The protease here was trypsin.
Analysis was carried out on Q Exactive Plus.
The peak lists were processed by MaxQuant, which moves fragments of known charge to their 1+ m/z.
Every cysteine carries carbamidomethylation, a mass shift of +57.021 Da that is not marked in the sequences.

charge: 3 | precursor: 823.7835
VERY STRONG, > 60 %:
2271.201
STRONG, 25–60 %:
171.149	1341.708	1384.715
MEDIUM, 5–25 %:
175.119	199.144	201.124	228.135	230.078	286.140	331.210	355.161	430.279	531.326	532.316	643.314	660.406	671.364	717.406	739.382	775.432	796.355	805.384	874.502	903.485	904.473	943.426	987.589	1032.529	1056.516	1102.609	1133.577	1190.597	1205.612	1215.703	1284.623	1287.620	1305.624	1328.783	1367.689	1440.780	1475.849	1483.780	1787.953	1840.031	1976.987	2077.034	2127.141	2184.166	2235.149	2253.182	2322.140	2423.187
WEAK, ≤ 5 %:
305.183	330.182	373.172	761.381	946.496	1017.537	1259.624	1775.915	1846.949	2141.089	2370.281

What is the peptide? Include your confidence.
VVSGGTENHLFLLDLVDKNLTGK
Estimated confidence: 99%
Other contenders: n/a

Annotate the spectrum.
a2 at 171.149 | b2 at 199.144 | y4-NH3++ at 201.124 | internal-NL at 228.135 | y3 at 305.183 | y5 at 532.316 | y6 at 660.406 | y7 at 775.432 | y8 at 874.502 | y9 at 987.589 | b19-H2O++ at 1017.537 | y10 at 1102.609 | y11 at 1215.703 | y12 at 1328.783 | y13 at 1475.849 | y16 at 1840.031 | y19 at 2127.141 | y20 at 2184.166 | y21-H2O at 2253.182 | y21 at 2271.201 | y22 at 2370.281

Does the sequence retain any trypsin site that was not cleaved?
The peptide has 1, after K18.

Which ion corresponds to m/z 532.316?
Identity of m/z 532.316: y5 - the last 5 residues (NLTGK), charge 1+.